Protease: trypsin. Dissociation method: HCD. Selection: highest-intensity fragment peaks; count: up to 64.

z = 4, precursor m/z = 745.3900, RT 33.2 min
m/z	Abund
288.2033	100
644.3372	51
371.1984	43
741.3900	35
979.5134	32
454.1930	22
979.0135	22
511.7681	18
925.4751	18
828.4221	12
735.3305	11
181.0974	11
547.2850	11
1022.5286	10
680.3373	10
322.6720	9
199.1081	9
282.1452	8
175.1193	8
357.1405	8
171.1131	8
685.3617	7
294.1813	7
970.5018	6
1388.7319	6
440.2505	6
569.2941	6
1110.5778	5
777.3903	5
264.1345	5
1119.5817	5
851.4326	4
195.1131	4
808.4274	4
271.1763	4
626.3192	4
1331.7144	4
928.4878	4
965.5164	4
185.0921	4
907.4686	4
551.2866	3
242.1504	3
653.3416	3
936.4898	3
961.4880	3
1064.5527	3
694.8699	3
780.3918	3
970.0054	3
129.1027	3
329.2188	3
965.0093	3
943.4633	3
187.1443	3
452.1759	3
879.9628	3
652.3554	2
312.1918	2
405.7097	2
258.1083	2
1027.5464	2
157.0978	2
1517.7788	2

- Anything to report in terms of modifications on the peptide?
  No reportable modification.

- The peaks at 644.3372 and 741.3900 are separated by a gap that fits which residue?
  gap=97.0528; residue=proline (P); residue mass=97.0528

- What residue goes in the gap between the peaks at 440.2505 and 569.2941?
  Observed difference: 129.0436. Matching residue: glutamate (E). Residue mass: 129.0426.

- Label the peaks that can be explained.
  175.1193  y_1
288.2033  y_2
547.2850  y_5
644.3372  y_6
322.6720  y_6++
741.3900  y_7
371.1984  y_7++
828.4221  y_8
925.4751  y_9
1022.5286  y_10
511.7681  y_10++
851.4326  y_16++
979.5134  y_18++
653.3416  y_18+++
199.1081  b_2
312.1918  b_3
440.2505  b_4
569.2941  b_5
626.3192  b_6
780.3918  b_8
979.0135  b_18++
1027.5464  b_19++
685.3617  b_19+++
1119.5817  b_21++
271.1763  y_2-NH3
405.7097  y_8-H2O++
907.4686  y_9-H2O
181.0974  b_2-H2O
294.1813  b_3-H2O
551.2866  b_5-H2O
970.0054  b_18-H2O++
970.5018  b_18-NH3++
1110.5778  b_21-H2O++
171.1131  a_2
157.0978  internal-PS-CO
185.0921  internal-PS
195.1131  internal-PP
242.1504  internal-LQ
258.1083  internal-QE
264.1345  internal-PPS-H2O
282.1452  internal-PPS
357.1405  internal-PSGD
454.1930  internal-PPSGD
680.3373  internal-PRPEAE

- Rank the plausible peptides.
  {"PTLQEGPGLQQKPRPEAEPPSPPSGDLR": 0.99}

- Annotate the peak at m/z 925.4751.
  m/z 925.4751 is assigned as y_9, that is, the last 9 residues (PSPPSGDLR), charge 1+.

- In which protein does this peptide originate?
  TBC1 domain family member 22A (TBC1D22A, Q8WUA7), residues 112 to 139.